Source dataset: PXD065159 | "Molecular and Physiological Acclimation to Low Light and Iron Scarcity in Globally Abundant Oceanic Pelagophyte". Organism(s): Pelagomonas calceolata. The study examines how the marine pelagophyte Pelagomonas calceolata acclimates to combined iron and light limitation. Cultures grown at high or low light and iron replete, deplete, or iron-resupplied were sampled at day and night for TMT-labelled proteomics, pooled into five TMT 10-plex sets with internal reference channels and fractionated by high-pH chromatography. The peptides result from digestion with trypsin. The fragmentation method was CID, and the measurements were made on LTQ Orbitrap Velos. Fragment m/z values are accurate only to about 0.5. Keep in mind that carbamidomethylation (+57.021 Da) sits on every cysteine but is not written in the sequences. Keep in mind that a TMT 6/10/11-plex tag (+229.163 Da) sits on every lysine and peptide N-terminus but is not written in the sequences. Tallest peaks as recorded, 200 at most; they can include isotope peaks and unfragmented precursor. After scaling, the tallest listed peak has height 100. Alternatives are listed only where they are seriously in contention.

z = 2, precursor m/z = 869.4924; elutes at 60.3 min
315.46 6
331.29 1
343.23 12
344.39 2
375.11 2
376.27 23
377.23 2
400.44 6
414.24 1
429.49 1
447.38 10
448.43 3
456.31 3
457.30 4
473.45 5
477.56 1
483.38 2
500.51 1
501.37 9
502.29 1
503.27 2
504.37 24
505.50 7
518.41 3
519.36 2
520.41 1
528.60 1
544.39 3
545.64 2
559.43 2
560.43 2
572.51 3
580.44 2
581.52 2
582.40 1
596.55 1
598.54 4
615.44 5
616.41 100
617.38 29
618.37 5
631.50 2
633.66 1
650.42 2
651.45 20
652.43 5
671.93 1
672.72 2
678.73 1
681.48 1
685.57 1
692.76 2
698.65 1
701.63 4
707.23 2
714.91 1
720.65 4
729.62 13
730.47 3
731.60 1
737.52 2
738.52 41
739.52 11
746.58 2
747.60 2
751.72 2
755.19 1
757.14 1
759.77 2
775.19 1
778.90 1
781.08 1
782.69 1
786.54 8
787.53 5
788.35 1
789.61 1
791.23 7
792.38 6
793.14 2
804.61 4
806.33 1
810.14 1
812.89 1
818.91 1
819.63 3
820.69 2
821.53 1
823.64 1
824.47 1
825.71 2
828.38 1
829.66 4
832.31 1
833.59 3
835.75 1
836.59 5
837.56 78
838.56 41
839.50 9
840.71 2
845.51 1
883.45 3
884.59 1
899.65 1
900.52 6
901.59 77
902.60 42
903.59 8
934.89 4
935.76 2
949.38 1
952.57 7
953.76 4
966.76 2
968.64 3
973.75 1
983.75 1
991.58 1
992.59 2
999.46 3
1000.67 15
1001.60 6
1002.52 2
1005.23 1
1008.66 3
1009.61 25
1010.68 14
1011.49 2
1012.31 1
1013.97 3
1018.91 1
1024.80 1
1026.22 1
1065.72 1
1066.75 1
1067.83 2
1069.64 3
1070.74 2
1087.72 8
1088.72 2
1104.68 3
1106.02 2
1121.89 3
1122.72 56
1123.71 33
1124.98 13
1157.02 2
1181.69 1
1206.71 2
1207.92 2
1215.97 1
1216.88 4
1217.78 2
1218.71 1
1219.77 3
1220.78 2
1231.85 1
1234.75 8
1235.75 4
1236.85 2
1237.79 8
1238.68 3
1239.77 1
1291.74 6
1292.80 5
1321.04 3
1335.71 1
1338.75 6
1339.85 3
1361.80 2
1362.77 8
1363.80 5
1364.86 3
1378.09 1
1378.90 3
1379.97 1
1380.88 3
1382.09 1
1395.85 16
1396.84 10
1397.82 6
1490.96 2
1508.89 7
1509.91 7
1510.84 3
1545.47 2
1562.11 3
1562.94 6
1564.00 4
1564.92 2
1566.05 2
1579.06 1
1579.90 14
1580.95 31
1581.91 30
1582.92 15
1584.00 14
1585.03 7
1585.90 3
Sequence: LGTDLGDVSFGAK
Certainty: 99%
Formula: C72[13C]8H130N16[15N]2O24
Calculated monoisotopic mass: 1736.9714 Da
Precursor error: -0.7 ppm
Bond coverage: 12 of 12
Precursor neutral mass: 1736.970 Da
Order not fixed by the main ion series: none
Ion assignments:
* 376.27 = y1
* 447.38 = y2
* 504.37 = y3
* 651.45 = y4
* 738.52 = y5
* 837.56 = y6
* 952.57 = y7
* 1009.61 = y8
* 1122.72 = y9
* 1237.79 = y10
* 1338.75 = y11
* 1395.85 = y12
* 343.23 = b1
* 400.44 = b2
* 501.37 = b3
* 616.41 = b4
* 729.62 = b5
* 786.54 = b6
* 901.59 = b7
* 1000.67 = b8
* 1087.72 = b9
* 1234.75 = b10
* 1291.74 = b11
* 1362.77 = b12
* 819.63 = y6-H2O
* 992.59 = y8-NH3
* 1104.68 = y9-H2O
* 1219.77 = y10-H2O
* 483.38 = b3-H2O
* 883.45 = b7-H2O
* 1069.64 = b9-H2O
* 473.45 = a3
* 377.23 = y1 M+1
* 448.43 = y2 M+1
* 502.29 = b3 M+1
* 617.38 = b4 M+1
* 652.43 = y4 M+1
* 730.47 = b5 M+1
* 739.52 = y5 M+1
* 787.53 = b6 M+1
* 838.56 = y6 M+1
* 884.59 = b7-H2O M+1
* 902.60 = b7 M+1
* 953.76 = y7 M+1
* 1001.60 = b8 M+1
* 1010.68 = y8 M+1
* 1070.74 = b9-H2O M+1
* 1088.72 = b9 M+1
* 1123.71 = y9 M+1
* 1235.75 = b10 M+1
* 1238.68 = y10 M+1
* 1292.80 = b11 M+1
* 1339.85 = y11 M+1
* 1363.80 = b12 M+1
* 1396.84 = y12 M+1